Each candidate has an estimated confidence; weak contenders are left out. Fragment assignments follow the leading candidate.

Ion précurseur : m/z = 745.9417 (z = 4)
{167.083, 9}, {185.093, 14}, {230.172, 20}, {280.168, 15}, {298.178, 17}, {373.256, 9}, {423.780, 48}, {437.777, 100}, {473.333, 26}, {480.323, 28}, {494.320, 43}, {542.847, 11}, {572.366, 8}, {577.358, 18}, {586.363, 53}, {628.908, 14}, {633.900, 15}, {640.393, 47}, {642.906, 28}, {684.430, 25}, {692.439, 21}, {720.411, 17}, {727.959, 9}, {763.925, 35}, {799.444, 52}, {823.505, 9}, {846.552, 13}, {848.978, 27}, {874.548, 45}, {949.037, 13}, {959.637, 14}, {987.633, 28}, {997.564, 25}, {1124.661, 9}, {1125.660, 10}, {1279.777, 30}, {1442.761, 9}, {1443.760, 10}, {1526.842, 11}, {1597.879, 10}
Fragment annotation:
167.083: internal-PS-H2O
185.093: internal-PS
230.172: tag ion
280.168: internal-IPS-H2O
298.178: internal-IPS
373.256: b3++
437.777: b4++
473.333: y2+
494.320: b5++
542.847: b6++
577.358: b7-H2O++
586.363: b7++
633.900: b8-H2O++
640.393: y10++
642.906: b8++
684.430: y4+
692.439: b9++
720.411: y11++
727.959: b10++
763.925: y12++
799.444: y13++
823.505: y5-NH3+
846.552: a4+
848.978: y14++
874.548: b4+
949.037: y16++
959.637: a5+
987.633: b5+
997.564: y17++
1279.777: y10+
1526.842: y12+
1597.879: y13+
Match: (+229.16)-K(+229.16)GTEIPSLVASC(+57.02)PTGAIRPNPK(+229.16)
Chance of being right: 99%
Modified residues: a TMT 6/10/11-plex tag on the N-terminus, a TMT 6/10/11-plex tag on K1, carbamidomethylation on C12 and a TMT 6/10/11-plex tag on K22
Calculated mass: 2979.7148 Da
Mass error: +7.7 ppm
Bond coverage: 12 of 21
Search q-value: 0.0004
Protein match: Sulfite reductase, dissimilatory-type beta subunit (Dhaf_0253, B8G0Q2)
Location: 198-219
Organism: Desulfitobacterium hafniense
Observed mass: 2979.738 Da
Residues whose order the peaks leave open: K1-T3, P13-R18, P19-N20, P21-K22

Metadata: Organism of origin: Desulfitobacterium hafniense DCB-2. The sample: strain: DCB-2; material: cells; extract: OFF-Gel peptide fraction; fraction: 12. Cleavage enzyme: trypsin. The mass spectrometer used was Orbitrap Fusion Lumos, with HCD as the fragmentation method.